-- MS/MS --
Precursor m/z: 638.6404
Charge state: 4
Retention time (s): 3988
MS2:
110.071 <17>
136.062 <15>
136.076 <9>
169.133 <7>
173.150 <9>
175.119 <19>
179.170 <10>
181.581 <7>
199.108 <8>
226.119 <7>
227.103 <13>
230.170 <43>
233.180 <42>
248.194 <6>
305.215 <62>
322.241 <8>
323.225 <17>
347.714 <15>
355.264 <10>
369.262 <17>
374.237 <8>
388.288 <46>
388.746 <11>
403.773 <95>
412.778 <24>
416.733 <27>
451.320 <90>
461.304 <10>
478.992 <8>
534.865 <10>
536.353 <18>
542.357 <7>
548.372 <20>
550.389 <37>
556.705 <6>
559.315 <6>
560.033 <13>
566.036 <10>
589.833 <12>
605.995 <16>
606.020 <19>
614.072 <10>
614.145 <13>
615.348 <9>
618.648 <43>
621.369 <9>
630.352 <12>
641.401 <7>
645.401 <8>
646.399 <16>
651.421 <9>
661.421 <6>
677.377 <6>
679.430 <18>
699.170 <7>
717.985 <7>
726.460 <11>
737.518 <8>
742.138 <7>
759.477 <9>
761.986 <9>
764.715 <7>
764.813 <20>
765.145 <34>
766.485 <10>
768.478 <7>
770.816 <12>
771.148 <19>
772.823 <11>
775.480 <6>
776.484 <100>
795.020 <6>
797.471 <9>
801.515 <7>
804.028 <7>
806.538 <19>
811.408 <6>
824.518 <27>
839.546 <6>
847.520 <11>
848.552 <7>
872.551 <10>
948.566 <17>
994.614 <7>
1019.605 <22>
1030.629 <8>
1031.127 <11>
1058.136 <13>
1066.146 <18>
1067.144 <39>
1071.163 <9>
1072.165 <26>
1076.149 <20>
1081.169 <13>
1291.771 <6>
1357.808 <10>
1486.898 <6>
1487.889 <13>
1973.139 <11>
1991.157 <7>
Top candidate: [TMTpro]-K[TMTpro]S[Phospho]PVK[TMTpro]ATAPEVK[TMTpro] (almost certain)
Molecular formula: C88[13C]28H200N19[15N]8O32P
Monoisotopic mass: 2550.5293 Da
Matched intensity: 36%
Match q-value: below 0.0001
Organism: Homo sapiens
Stretches of unproven order: P3-V4
Interpreted peaks: y4 = 776.48, b2-H3PO4^2 = 403.77, y1 = 451.32, tag ion = 305.22, y2 = 550.39, y10^2 = 824.52, y7 = 1019.61, b2-H3PO4 = 806.54, y3 = 679.43, b1^2 = 369.26, y6 = 948.57, precursor-H3PO4^4 = 614.15, y5 = 847.52, y8^2 = 726.46, y4^2 = 388.75, internal PVK[TMTpro]ATA = 872.55, b1 = 737.52, b7-H3PO4^2 = 804.03, internal PVK[TMTpro]AT = 801.52, b5-H3PO4^2 = 717.99, y3-H2O = 661.42, b8-H3PO4^2 = 839.55

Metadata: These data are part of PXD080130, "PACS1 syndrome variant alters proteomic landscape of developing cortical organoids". The sample derives from Homo sapiens. The sample: material: cortical organoids. The proteins were cleaved with trypsin. Precursors were fragmented using HCD; instrument: Orbitrap Fusion Lumos.